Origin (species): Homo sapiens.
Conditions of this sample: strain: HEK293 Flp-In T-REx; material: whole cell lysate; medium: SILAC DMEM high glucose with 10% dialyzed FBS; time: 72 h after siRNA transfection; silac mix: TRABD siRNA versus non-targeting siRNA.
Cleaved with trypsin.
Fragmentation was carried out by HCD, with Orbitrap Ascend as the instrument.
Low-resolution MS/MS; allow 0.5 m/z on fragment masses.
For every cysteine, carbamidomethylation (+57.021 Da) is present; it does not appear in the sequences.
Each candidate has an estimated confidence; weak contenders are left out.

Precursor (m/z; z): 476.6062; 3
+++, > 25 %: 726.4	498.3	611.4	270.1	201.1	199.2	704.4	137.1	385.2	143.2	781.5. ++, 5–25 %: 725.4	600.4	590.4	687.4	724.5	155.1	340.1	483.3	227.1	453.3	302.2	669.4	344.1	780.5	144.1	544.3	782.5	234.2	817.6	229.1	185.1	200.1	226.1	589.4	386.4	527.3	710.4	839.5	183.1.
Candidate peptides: {"DLK[+8.0142]PQNLLIDDK[+8.0142]": "99%"}
Explained intensity: 50%; Protein's organism: Homo sapiens; Residues whose order the peaks leave open: D1-L2, P4-Q5
Identified fragments: y1-H2O (137.1); y1 (155.1); b3²⁺ (183.1); a2 (201.1); b2 (229.1); y2 (270.1); y3 (385.2); y3 iso1 (386.4); y4 (498.3); b5 (590.4); y10²⁺ (600.4); y5 (611.4); b6-NH3 (687.4); b6 (704.4); y6 (724.5); b7 (817.6)